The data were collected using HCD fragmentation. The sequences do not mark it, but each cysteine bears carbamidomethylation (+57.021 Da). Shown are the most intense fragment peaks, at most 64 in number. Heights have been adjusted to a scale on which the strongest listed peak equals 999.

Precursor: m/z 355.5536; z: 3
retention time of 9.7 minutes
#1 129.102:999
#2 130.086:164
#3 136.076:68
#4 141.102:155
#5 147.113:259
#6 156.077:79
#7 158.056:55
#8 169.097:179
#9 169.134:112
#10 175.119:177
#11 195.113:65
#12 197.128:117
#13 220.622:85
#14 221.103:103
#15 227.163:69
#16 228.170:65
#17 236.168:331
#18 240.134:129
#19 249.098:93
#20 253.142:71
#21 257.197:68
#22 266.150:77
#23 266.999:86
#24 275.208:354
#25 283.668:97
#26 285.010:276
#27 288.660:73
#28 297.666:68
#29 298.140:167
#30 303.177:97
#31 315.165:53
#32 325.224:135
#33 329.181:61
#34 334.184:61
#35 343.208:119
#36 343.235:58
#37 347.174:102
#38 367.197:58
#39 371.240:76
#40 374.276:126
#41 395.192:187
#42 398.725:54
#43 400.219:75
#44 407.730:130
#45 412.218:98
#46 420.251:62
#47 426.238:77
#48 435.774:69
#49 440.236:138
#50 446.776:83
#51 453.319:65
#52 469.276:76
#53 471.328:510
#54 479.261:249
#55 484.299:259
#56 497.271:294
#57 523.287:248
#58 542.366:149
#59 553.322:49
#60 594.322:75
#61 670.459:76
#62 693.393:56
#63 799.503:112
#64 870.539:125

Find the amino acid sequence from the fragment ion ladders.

The precursor sits at m/z 355.5536 with charge 3+, so the neutral mass is 1063.639 Da.

Reading the y ions from the C-terminus, with water plus a proton (19.018) as the start:
y1 147.113: +128.095 = K
y2 275.208: +128.095 = K
y3 374.276: +99.068 = V
y4 471.328: +97.052 = P
y5 542.366: +71.038 = A
y6 670.459: +128.093 = K
y7 799.503: +129.044 = E
y8 870.539: +71.036 = A
Mass difference, last y ion to MH+: 194.11 = a mass that would fit P + P

Take a proton (1.007) as the start and read the b series from the N-terminus:
b2 195.113: +194.106 = a mass that would fit P + P
b3 266.150: +71.037 = A
b4 395.192: +129.042 = E
b5 523.287: +128.095 = K
b6 594.322: +71.035 = A

From these steps alone: {194.106}AEKAPVKK.

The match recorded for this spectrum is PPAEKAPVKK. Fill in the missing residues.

194.106: PP, 194.106 by calculation
Its calculated mass is 1063.639 Da, and the precursor gives 1063.639.

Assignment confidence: 99%
Fragment matches: 147.113 = y1; 275.208 = y2; 374.276 = y3; 471.328 = y4; 236.168 = y4^2+; 542.366 = y5; 670.459 = y6; 799.503 = y7; 870.539 = y8; 435.774 = y8^2+; 484.299 = y9^2+; 195.113 = b2; 266.150 = b3; 395.192 = b4; 523.287 = b5; 594.322 = b6; 297.666 = b6^2+; 129.102 = y1-18; 130.086 = y1-17; 257.197 = y2-18; 453.319 = y4-18; 253.142 = b5-18^2+; 288.660 = b6-18^2+; 367.197 = a4; 298.140 = int PAE; 325.224 = int PVK; 329.181 = int AEK; 400.219 = int AEKA; 497.271 = int PAEKA